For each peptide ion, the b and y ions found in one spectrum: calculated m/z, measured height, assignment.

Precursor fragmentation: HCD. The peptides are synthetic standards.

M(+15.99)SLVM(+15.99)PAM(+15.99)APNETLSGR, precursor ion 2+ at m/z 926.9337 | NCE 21
1259.605 <100> y(12)
594.263 <45> b(5)
1406.640 <36> y(13)
703.824 <26> y(13)++
447.227 <24> b(4)
873.442 <21> y(8)
944.480 <17> y(9)
348.159 <15> b(3)
753.358 <11> y(14)++
809.900 <10> y(15)++
980.425 <10> b(9)
909.388 <9> b(8)
1091.515 <9> y(10)
1505.709 <9> y(14)
319.172 <8> y(3)
630.306 <8> y(12)++
235.075 <7> b(2)
232.140 <5> y(2)
762.352 <5> b(7)
533.304 <4> y(5)
1534.695 <4> b(14)
432.257 <3> y(4)
853.416 <2> y(16)++
1162.552 <2> y(11)
1621.727 <2> b(15)
175.119 <1> y(1)
1320.563 <1> b(12)
1421.611 <1> b(13)

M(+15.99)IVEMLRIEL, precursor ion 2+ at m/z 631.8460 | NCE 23
1002.547 <100> b(8)
903.497 <58> y(7)
566.299 <48> b(9)++
360.195 <37> b(3)
261.127 <36> b(2)
774.454 <19> y(6)
530.330 <17> y(4)
643.414 <13> y(5)
489.238 <10> b(4)
501.777 <9> b(8)++
889.463 <9> b(7)
132.102 <6> y(1)
374.229 <5> y(3)
445.235 <5> b(7)++
620.278 <5> b(5)
733.362 <5> b(6)
1115.649 <5> y(9)
1131.590 <4> b(9)

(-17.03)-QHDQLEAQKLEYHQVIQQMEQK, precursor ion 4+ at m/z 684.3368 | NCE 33
492.184 <100> b(4)
249.098 <78> b(2)
734.310 <65> b(6)
147.113 <60> y(1)
904.456 <60> y(7)
605.268 <55> b(5)
364.125 <49> b(3)
791.372 <49> y(6)
577.941 <48> b(14)+++
535.254 <42> y(4)
275.171 <29> y(2)
733.849 <28> b(12)++
802.379 <27> b(13)++
1003.524 <27> y(8)
805.348 <26> b(7)
837.419 <26> y(13)++
663.313 <22> y(5)
610.964 <21> b(15)+++
866.408 <20> b(14)++
972.484 <19> b(16)++
901.467 <18> y(14)++
933.406 <18> b(8)
915.942 <17> b(15)++
1036.513 <14> b(17)++
634.824 <13> y(10)++
404.214 <12> y(3)
1131.583 <11> y(9)

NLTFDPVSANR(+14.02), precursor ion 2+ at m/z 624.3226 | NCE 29
657.368 <100> y(6)
1020.511 <63> y(9)
919.463 <48> y(8)
772.395 <41> y(7)
228.134 <34> b(2)
329.182 <22> b(3)
461.247 <8> y(4)
560.315 <4> y(5)
374.215 <3> y(3)
591.277 <3> b(5)
189.135 <2> y(1)
386.701 <2> y(7)++
303.178 <1> y(2)
510.759 <1> y(9)++

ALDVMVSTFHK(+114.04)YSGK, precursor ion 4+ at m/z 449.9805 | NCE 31
584.791 <100> y(9)++
300.155 <46> b(3)
634.325 <43> y(10)++
699.845 <32> y(11)++
399.224 <23> b(4)
185.128 <19> b(2)
490.751 <19> y(7)++
541.275 <19> y(8)++
696.367 <19> y(5)
833.426 <18> y(6)
417.217 <17> y(6)++
291.166 <13> y(3)
204.134 <10> y(2)
454.230 <10> y(4)
530.264 <10> b(5)
147.113 <8> y(1)
980.495 <8> y(7)
1168.575 <7> y(9)
1081.542 <4> y(8)
749.380 <3> y(12)++
806.893 <3> y(13)++
716.365 <2> b(7)
390.196 <1> y(9)+++
629.333 <1> b(6)
1267.643 <1> y(10)

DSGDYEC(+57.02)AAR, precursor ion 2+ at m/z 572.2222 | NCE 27
606.266 <100> y(5)
769.330 <94> y(6)
941.378 <90> y(8)
477.224 <73> y(4)
203.066 <52> b(2)
375.115 <42> b(4)
884.357 <36> y(7)
317.193 <21> y(3)
385.169 <21> y(6)++
246.156 <17> y(2)
260.088 <15> b(3)
175.119 <14> y(1)
538.178 <12> b(5)
514.709 <9> y(9)++
471.193 <8> y(8)++
667.221 <6> b(6)
442.682 <3> y(7)++
898.288 <2> b(8)
827.251 <1> b(7)
1028.410 <1> y(9)

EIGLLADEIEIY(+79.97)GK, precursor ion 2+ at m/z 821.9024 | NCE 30
1117.481 <100> y(9)
1230.565 <74> y(10)
1046.444 <73> y(8)
447.164 <72> y(3)
300.155 <44> b(3)
1400.671 <38> y(12)
560.248 <36> y(4)
689.291 <34> y(5)
413.239 <20> b(4)
147.113 <18> y(1)
802.375 <14> y(6)
243.134 <13> b(2)